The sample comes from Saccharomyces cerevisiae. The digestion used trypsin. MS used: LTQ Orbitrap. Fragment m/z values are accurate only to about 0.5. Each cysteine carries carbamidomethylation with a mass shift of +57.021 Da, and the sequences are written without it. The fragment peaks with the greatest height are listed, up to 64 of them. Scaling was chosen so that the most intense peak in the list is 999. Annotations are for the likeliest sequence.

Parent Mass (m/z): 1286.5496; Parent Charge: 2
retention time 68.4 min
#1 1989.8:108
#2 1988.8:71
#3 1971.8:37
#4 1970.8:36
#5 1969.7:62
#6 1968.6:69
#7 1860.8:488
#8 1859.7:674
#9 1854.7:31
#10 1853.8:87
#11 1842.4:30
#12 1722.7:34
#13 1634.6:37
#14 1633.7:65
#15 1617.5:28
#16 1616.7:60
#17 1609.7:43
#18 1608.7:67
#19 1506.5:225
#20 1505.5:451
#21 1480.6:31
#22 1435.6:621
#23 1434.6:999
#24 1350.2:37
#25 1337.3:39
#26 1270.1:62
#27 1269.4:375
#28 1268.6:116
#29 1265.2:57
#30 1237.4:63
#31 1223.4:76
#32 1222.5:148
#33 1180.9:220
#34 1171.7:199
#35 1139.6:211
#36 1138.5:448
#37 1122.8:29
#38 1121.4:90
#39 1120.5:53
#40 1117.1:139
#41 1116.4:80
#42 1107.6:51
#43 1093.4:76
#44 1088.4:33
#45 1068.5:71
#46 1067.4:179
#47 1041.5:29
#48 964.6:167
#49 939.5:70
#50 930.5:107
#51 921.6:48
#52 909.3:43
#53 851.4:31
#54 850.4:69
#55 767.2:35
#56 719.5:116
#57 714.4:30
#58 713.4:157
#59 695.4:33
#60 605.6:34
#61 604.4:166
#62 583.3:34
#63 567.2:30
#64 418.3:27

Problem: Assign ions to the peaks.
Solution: 418.3 is y3 +QDR, 604.4 is y4 +W, 719.5 is y5 +D, 850.4 is y6 +M, 964.6 is y7 +N, 1093.4 is y8 +E, 1222.5 is y9 +E, 1337.3 is y10 +D, 1434.6 is y11 +P, 1505.5 is y12 +A, 1633.7 is y13 +Q, 1859.7 is y15 +PE, 930.5 is y15++, 1988.8 is y16 +E, 1116.4 is y19++ +GGE, 1180.9 is y20++ +Q, 713.4 is b7, 939.5 is b9 +PE, 1067.4 is b10 +Q, 1138.5 is b11 +A, 1608.7 is b15, 1722.7 is b16 +N, 1853.8 is b17 +M, 1968.6 is b18 +D, 1616.7 is y13-NH3, 1171.7 is y20-H2O++, 567.2 is b6-NH3, 695.4 is b7-H2O, 1120.5 is b11-H2O, 1121.4 is b11-NH3, 714.4 is b7 M+1, 851.4 is y6 M+1, 1068.5 is b10 M+1, 1139.6 is b11 M+1, 1223.4 is y9 M+1, 1435.6 is y11 M+1, 1506.5 is y12 M+1, 1609.7 is b15 M+1, 1617.5 is y13-NH3 M+1, 1634.6 is y13 M+1, 1854.7 is b17 M+1, 1860.8 is y15 M+1, 1969.7 is b18 M+1, 1989.8 is y16 M+1

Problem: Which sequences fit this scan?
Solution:
1) VLQGGEEPEQAPDEENMDWQDR | very high, 99%

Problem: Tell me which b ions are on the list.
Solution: b7, b9, b10, b11, b15, b16, b17 and b18.

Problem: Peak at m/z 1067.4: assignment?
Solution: The m/z 1067.4 peak is b10, meaning the first 10 residues (VLQGGEEPEQ), charge 1+.